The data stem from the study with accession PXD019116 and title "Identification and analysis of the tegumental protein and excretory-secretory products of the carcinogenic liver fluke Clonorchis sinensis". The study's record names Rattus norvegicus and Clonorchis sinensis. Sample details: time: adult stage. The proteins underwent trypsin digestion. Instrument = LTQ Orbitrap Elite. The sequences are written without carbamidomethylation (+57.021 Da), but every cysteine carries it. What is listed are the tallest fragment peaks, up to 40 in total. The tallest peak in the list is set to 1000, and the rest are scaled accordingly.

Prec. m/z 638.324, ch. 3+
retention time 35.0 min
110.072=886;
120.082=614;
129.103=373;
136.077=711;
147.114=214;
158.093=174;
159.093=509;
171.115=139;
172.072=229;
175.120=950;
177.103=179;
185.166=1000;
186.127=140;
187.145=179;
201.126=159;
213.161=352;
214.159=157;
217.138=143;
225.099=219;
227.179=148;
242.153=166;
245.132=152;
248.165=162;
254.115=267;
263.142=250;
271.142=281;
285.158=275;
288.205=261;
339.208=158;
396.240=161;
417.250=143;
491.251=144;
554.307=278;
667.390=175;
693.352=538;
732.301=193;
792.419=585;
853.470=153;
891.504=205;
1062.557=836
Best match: HSTYENVTQWLHELR [very high]
Elemental formula: C85H125N25O26 | Theoretical neutral mass: 1911.9228 Da | Explained intensity: 36% | Measured neutral mass: 1911.950 Da
Interpreted peaks:
y1+: 175.120
y2+: 288.205
y3+: 417.250
y4+: 554.307
y5+: 667.390
y6+: 853.470
b2+: 225.099
b6+: 732.301
y1-NH3+: 158.093
H immonium: 110.072
Y immonium: 136.077
W immonium: 159.093